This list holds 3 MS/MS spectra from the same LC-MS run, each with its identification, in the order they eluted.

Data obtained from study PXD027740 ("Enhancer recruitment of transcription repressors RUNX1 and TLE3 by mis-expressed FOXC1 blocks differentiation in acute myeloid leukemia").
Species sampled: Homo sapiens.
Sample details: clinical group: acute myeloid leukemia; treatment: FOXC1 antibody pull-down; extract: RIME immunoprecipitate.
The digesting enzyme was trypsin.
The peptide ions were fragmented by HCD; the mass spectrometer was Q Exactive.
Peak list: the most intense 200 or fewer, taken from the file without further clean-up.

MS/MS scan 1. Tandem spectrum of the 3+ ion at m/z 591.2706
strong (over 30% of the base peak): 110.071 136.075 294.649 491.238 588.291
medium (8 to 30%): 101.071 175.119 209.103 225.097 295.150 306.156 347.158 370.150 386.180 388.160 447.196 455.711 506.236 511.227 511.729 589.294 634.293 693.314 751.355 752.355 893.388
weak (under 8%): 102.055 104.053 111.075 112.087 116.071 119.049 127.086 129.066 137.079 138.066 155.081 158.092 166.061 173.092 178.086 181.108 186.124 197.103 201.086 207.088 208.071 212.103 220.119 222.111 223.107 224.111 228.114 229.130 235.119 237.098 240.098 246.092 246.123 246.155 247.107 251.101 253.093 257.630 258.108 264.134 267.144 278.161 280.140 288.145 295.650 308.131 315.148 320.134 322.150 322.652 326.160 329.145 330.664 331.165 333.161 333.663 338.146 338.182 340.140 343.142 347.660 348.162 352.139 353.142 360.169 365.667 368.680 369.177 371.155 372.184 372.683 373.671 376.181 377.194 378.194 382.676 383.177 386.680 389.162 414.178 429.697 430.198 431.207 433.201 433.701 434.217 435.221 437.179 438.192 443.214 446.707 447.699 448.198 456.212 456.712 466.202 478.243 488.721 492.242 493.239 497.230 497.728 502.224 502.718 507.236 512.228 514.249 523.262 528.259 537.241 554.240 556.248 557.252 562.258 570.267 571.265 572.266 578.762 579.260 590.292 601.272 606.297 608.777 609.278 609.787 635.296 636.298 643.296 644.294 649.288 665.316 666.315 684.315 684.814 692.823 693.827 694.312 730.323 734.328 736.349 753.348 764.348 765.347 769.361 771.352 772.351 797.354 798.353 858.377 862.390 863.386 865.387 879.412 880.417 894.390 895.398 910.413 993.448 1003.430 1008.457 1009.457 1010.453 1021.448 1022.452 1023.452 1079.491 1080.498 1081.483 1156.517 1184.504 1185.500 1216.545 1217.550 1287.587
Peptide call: YSHPAHAEQYPGGMAR - firm
Protein's organism: Homo sapiens
Fragment annotation:
y1 +R: 175.119
y2 +A: 246.155
y3 +M: 377.194
y4 +G: 434.217
y5 +G: 491.238
y5²⁺: 246.123
y6 +P: 588.291
y6²⁺: 294.649
y7 +Y: 751.355
y7²⁺: 376.181
y8 +Q: 879.412
y9 +E: 1008.457
y10 +A: 1079.491
y11 +H: 1216.545
y11²⁺: 608.777
y12 +A: 1287.587
y13²⁺ +P: 692.823
b2 +YS: 251.101
b3 +H: 388.160
b5 +PA: 556.248
b6 +H: 693.314
b6²⁺: 347.158
b7 +A: 764.348
b7²⁺: 382.676
b8 +E: 893.388
b8²⁺: 447.196
b9 +Q: 1021.448
b9²⁺: 511.227
b10 +Y: 1184.504
y1-NH3: 158.092
y2-NH3: 229.130
y6-NH3: 571.265
y7-NH3: 734.328
y8-NH3: 862.390
y13-NH3²⁺: 684.315
b3-H2O: 370.150
b7-H2O²⁺: 373.671
b8-H2O²⁺: 438.192
b9-H2O: 1003.430
b9-H2O²⁺: 502.224
b9-NH3²⁺: 502.718
a2: 223.107
a3: 360.169
a5: 528.259
a6: 665.316
a7: 736.349
a8: 865.387
a9: 993.448
a10: 1156.517
internal PG-CO: 127.086
internal PG: 155.081
internal AE-CO: 173.092
internal AH-CO: 181.108
internal SH-CO: 197.103
internal AE: 201.086
internal SH-H2O: 207.088
internal AH: 209.103
internal PGG: 212.103
internal SH: 225.097
internal HP: 235.119
internal EQ-H2O: 240.098
internal GGM: 246.092
internal EQ: 258.108
internal AHA: 280.140
internal HPA: 306.156
internal HAE-H2O: 320.134
internal SHP: 322.150
internal AEQ: 329.145
internal HAE: 338.146
internal PGGM: 343.142
internal PGGMA: 414.178
internal HPAH: 443.214
internal HAEQ: 466.202
internal PAHAE: 506.236
internal PAHAEQ: 634.293
Q immonium: 101.071
E immonium: 102.055
M immonium: 104.053
H immonium: 110.071
R-NH3 immonium: 112.087
Y immonium: 136.075
H immonium 13C: 111.075
Y immonium 13C: 137.079
a2 13C: 224.111
y6²⁺ 13C: 295.150
y6²⁺ 13C2: 295.650
b6²⁺ 13C: 347.660
b6²⁺ 13C2: 348.162
b3-H2O 13C: 371.155
y3 13C: 378.194
b7²⁺ 13C: 383.177
b3 13C: 389.162
y4 13C: 435.221
b8²⁺ 13C: 447.699
b8²⁺ 13C2: 448.198
y5 13C: 492.242
internal PAHAE 13C: 507.236
b9²⁺ 13C: 511.729
b9²⁺ 13C2: 512.228
b5 13C: 557.252
y6-NH3 13C: 572.266
y6 13C: 589.294
y6 13C2: 590.292
y11²⁺ 13C: 609.278
internal PAHAEQ 13C: 635.296
internal PAHAEQ 13C2: 636.298
a6 13C: 666.315
y13-NH3²⁺ 13C: 684.814
b6 13C: 694.312
y7 13C: 752.355
b7 13C: 765.347
y8-NH3 13C: 863.386
y8 13C: 880.417
b8 13C: 894.390
b8 13C2: 895.398
y9 13C: 1009.457
y9 13C2: 1010.453
b9 13C: 1022.452
b9 13C2: 1023.452
y10 13C: 1080.498
b10 13C: 1185.500
y11 13C: 1217.550

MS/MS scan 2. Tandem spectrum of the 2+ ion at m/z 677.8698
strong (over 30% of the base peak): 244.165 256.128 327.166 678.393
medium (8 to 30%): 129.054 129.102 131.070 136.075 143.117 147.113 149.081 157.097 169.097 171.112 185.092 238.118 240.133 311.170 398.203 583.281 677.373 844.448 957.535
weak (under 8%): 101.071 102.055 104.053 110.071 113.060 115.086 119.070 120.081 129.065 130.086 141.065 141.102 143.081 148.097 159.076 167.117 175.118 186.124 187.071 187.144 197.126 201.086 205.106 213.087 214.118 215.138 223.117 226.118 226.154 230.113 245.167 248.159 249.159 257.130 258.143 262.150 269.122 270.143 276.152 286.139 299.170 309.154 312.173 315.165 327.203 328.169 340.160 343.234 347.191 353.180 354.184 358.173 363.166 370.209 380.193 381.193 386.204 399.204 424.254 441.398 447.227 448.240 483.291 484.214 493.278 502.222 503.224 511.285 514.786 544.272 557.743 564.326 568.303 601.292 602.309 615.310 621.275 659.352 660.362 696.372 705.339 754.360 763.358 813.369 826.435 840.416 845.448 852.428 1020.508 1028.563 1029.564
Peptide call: SPAAALGSGSAAAVPK - firm
Protein's organism: Homo sapiens
Fragment annotation:
y1 +K: 147.113
y2 +P: 244.165
y3 +V: 343.234
y10: 844.448
y11 +L: 957.535
y12 +A: 1028.563
y12²⁺: 514.786
b2 +SP: 185.092
b3 +A: 256.128
b4 +A: 327.166
b5 +A: 398.203
b6 +L: 511.285
b7 +G: 568.303
y1-H2O: 129.102
y1-NH3: 130.086
y2-H2O: 226.154
y10-H2O: 826.435
b3-H2O: 238.118
b4-H2O: 309.154
b5-H2O: 380.193
b6-H2O: 493.278
b11-H2O: 852.428
a2: 157.097
a4: 299.170
a5: 370.209
a6: 483.291
internal AA-CO: 115.086
internal SA-H2O: 141.065
internal PA-CO: 141.102
internal AA: 143.081
internal LG-CO: 143.117
internal SA: 159.076
internal PA: 169.097
internal LG: 171.112
internal VP: 197.126
internal AAA: 214.118
internal SAA: 230.113
internal PAA: 240.133
internal LGS: 258.143
internal PAAA: 311.170
internal LGSG: 315.165
internal AAAL: 327.203
internal PAAAL: 424.254
y2 13C: 245.167
b3 13C: 257.130
internal PAAA 13C: 312.173
b4 13C: 328.169
b5-H2O 13C: 381.193
b5 13C: 399.204
y10 13C: 845.448
y12 13C: 1029.564

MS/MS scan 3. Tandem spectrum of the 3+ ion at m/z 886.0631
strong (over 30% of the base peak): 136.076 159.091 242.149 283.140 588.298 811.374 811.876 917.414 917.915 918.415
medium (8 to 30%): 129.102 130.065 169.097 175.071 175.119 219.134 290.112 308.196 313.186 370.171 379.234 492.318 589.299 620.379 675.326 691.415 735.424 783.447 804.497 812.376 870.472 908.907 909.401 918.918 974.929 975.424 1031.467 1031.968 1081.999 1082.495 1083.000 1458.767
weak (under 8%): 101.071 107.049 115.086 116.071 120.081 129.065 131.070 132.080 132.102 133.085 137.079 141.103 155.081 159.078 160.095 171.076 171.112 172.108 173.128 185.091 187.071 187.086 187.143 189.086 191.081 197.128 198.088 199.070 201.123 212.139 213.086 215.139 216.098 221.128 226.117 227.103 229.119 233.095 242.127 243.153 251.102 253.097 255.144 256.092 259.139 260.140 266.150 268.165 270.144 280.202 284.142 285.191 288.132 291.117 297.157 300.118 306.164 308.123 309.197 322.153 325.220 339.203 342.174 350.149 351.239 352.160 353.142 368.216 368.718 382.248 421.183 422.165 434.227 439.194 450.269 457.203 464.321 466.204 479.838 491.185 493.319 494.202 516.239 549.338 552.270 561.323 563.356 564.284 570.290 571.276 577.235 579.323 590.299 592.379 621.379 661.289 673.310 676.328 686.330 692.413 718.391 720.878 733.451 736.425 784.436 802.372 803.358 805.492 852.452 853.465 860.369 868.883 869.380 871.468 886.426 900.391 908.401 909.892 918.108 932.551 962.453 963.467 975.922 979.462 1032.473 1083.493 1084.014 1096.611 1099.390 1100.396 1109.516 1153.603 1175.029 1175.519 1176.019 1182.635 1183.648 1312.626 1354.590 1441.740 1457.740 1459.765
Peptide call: GSYWTLDPDSYNMFEN(deam)GSFLRR - good
Fragment annotation:
y1 +R: 175.119
y6: 735.424
y6²⁺: 368.216
y11²⁺: 686.330
y13²⁺ +SY: 811.374
y14²⁺ +D: 868.883
y15²⁺ +P: 917.414
y16²⁺ +D: 974.929
y17²⁺ +L: 1031.467
y18²⁺ +T: 1081.999
y19²⁺ +W: 1175.029
b3 +GSY: 308.123
b4 +W: 494.202
y13-H2O²⁺: 802.372
y14-NH3²⁺: 860.369
y15-H2O²⁺: 908.401
y15-NH3²⁺: 908.907
b3-H2O: 290.112
b5-H2O: 577.235
internal DP-CO: 185.091
internal TL-CO: 187.143
internal TL-H2O: 197.128
internal LD-CO: 201.123
internal DP: 213.086
internal TL: 215.139
internal LD: 229.119
internal SY: 251.102
internal WT-CO: 260.140
internal WT: 288.132
internal PDS: 300.118
internal YW-CO: 322.153
internal YW: 350.149
internal YWTL: 564.284
F immonium: 120.081
Y immonium: 136.076
W immonium: 159.091
Y immonium 13C: 137.079
W immonium 13C: 160.095
b3-H2O 13C: 291.117
y6²⁺ 13C: 368.718
y6 13C: 736.425
y13²⁺ 13C: 811.876
y13²⁺ 13C2: 812.376
y15-NH3²⁺ 13C: 909.401
y15²⁺ 13C: 917.915
y15²⁺ 13C2: 918.415
y15²⁺ 13C3: 918.918
y16²⁺ 13C: 975.424
y16²⁺ 13C2: 975.922
y17²⁺ 13C: 1031.968
y17²⁺ 13C2: 1032.473
y18²⁺ 13C: 1082.495
y18²⁺ 13C2: 1083.000
y18²⁺ 13C3: 1083.493